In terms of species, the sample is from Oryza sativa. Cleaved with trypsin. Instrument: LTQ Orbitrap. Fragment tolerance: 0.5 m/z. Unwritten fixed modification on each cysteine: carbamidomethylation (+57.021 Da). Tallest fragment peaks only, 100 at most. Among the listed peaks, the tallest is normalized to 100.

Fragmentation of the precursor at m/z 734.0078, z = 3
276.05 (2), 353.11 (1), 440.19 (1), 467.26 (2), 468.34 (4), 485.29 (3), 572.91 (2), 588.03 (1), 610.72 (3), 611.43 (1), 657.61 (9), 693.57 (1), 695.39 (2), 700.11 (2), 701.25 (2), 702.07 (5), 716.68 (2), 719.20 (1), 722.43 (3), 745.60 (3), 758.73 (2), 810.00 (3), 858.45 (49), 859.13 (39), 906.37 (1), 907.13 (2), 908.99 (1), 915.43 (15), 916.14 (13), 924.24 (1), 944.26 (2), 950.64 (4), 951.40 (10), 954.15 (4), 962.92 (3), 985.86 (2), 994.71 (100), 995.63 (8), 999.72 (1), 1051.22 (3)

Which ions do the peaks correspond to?
mz,ion
485.29,b5
572.91,y14+++
610.72,y15+++
657.61,y17-H2O+++
701.25,y18+++
702.07,y11++
745.60,y12++
810.00,y13++
858.45,y14++
915.43,y15++
951.40,y16++
954.15,b17-H2O++
962.92,b17++
994.71,y17++
1051.22,y18++

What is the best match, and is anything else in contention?
VLSANPESPMHIECLMDEK
Probability correct: 0.99